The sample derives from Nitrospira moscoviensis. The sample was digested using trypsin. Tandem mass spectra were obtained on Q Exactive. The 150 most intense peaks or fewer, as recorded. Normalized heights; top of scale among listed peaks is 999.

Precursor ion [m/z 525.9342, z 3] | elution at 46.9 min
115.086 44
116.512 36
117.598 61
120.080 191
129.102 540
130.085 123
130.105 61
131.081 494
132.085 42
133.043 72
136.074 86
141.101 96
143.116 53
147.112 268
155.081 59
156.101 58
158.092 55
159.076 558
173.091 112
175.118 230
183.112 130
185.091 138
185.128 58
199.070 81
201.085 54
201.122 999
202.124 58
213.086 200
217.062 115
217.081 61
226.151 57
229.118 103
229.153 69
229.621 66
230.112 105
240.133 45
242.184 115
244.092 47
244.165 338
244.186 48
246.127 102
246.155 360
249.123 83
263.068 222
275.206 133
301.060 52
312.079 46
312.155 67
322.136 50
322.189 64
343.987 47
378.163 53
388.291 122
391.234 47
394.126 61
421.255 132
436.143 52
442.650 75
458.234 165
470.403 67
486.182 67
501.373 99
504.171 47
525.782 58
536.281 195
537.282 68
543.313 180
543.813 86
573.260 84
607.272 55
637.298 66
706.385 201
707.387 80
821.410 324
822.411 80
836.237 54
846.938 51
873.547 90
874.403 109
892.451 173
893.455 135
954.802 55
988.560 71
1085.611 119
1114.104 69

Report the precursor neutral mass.
M = (m/z − 1.00728) × 3 = 1574.781 Da.

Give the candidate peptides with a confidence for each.
DLM[+15.9949]DPDTGDVILKK
Confidence: 99%

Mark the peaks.
147.11: y1 +K, 275.21: y2 +K, 388.29: y3 +L, 501.37: y4 +I, 873.55: y8, 988.56: y9 +D, 1085.61: y10 +P, 543.31: y10++, 229.12: b2 +DL, 129.10: y1-H2O, 130.09: y1-NH3, 312.16: b3-CH4SO, 201.12: a2, 486.18: internal-PDTGD, 130.11: y1-H2O 13C, 202.12: a2 13C, 543.81: y10++ 13C

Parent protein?
DNA-directed RNA polymerase subunit beta (rpoB, A0A0K2GAJ6), residues 995 to 1008.

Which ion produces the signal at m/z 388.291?
At m/z 388.291: y3, corresponding to the last 3 residues (LKK), charge 1+.

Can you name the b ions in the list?
b2.

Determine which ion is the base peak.
The peak at m/z 201.122 is assigned to a2, which represents the first 2 residues (DL), charge 1+, minus CO.